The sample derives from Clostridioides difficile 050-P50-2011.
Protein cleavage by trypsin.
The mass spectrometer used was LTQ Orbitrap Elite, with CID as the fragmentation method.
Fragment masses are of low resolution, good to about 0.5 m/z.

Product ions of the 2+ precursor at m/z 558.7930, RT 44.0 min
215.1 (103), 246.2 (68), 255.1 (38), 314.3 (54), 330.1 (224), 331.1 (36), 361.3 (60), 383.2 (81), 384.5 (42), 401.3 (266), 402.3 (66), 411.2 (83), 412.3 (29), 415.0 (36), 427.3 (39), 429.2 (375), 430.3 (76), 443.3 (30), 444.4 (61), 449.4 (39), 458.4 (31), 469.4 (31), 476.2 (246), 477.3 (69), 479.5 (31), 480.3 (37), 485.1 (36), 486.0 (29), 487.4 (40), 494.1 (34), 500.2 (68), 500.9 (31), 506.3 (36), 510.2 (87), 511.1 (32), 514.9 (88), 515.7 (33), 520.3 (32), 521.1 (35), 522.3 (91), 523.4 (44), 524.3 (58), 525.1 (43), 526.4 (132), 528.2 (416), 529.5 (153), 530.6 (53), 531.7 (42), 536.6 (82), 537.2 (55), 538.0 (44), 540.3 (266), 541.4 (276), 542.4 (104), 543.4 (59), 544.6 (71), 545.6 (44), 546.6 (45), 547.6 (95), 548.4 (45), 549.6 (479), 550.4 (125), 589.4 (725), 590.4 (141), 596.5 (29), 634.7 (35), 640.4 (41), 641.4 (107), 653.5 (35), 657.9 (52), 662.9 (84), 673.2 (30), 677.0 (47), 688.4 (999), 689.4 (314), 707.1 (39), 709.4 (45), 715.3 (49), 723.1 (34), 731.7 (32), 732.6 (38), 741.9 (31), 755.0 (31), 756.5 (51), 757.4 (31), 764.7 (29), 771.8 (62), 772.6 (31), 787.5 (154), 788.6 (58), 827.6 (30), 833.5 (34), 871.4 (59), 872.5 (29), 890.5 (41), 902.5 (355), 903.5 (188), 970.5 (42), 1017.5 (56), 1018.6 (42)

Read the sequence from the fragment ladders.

Converting the precursor at m/z 558.7930 (2+) to neutral mass gives 1115.571 Da.

y series, C-terminal end first, starting from the mass of water plus a proton (19.018):
y2 246.2: +227.2 = a gap that may be A + R, or K/Q + V, or L/I + N (this step gives no order)
y3 361.3: +115.1 = D
y4 476.2: +114.9 = D
y5 589.4: +113.2 = L/I
y6 688.4: +99.0 = V
y7 787.5: +99.1 = V
y8 902.5: +115.0 = D
y9 1017.5: +115.0 = D
Step from the last y ion to MH+: 99.1 = V

The b series is read from the N-terminus and starts from a proton (1.007):
b2 215.1: +214.1 = a gap that may be D + V, or L/I + T (this step gives no order)
b3 330.1: +115.0 = D
b4 429.2: +99.1 = V
b5 528.2: +99.0 = V
b6 641.4: +113.2 = L/I
b7 756.5: +115.1 = D
b8 871.4: +114.9 = D
b9 970.5: +99.1 = V
Taking water and the last b ion from MH+ leaves 128.1 = K/Q

The spectrum matches VDDVVIDDVK, whose calculated mass is 1115.571 Da. Telling L from I or K from Q takes more than these masses.

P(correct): 99%
Peak assignments: y2+ 246.2 | y3+ 361.3 | y4+ 476.2 | y5+ 589.4 | y6+ 688.4 | y7+ 787.5 | y8+ 902.5 | y9+ 1017.5 | b2+ 215.1 | b3+ 330.1 | b4+ 429.2 | b5+ 528.2 | b6+ 641.4 | b7+ 756.5 | b8+ 871.4 | b9+ 970.5 | b4-H2O+ 411.2 | b5-H2O+ 510.2 | a4+ 401.3 | parent-H2O++ 549.6 | b4-H2O+ isotope 412.3 | b4+ isotope 430.3 | y4+ isotope 477.3 | b5-H2O+ isotope 511.1 | y5+ isotope 590.4 | y6+ isotope 689.4 | b7+ isotope 757.4 | y7+ isotope 788.6 | b8+ isotope 872.5 | y8+ isotope 903.5 | y9+ isotope 1018.6